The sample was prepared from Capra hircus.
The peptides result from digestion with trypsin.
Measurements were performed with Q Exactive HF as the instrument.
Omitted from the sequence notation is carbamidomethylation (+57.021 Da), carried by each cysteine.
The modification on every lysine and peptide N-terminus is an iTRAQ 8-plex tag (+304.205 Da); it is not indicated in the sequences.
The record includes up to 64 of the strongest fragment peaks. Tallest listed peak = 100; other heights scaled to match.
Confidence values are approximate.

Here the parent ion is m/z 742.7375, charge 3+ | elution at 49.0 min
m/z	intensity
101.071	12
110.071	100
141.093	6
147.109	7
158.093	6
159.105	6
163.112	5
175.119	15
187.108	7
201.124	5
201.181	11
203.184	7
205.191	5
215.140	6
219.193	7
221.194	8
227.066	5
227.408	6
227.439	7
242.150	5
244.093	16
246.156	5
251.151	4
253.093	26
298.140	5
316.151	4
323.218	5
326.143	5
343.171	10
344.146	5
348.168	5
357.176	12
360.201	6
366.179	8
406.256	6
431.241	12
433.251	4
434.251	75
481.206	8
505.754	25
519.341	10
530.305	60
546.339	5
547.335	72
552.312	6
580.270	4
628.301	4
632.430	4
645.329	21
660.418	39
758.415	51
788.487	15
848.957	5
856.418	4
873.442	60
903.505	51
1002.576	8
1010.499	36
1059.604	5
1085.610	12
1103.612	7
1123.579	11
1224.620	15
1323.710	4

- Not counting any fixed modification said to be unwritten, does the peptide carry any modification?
  No, there is none to report.

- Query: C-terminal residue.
  Arginine, symbol R.

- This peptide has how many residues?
  Length: 17 residues.

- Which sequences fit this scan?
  {"EIIQDVTLHDLDVANAR": 0.99}

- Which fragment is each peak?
  imm. Q = 101.071; imm. H = 110.071; y1-NH3 = 158.093; y1 = 175.119; internal VT = 201.124; internal TL = 215.140; internal IQ = 242.150; internal QD = 244.093; y2 = 246.156; internal LH = 251.151; internal HD = 253.093; internal DVT-H2O = 298.140; internal DVT = 316.151; y3-NH3 = 343.171; internal DLD = 344.146; internal IQD = 357.176; y3 = 360.201; internal LHD = 366.179; a1 = 406.256; y4 = 431.241; b1 = 434.251; internal HDLD = 481.206; y9++ = 505.754; a2 = 519.341; y5 = 530.305; b2 = 547.335; y6-NH3 = 628.301; a3 = 632.430; y6 = 645.329; b3 = 660.418; y7 = 758.415; b4 = 788.487; b12++ = 848.957; y8-NH3 = 856.418; y8 = 873.442; b5 = 903.505; b6 = 1002.576; y9 = 1010.499; b7-H2O = 1085.610; b7 = 1103.612; y10 = 1123.579; y11 = 1224.620; y12 = 1323.710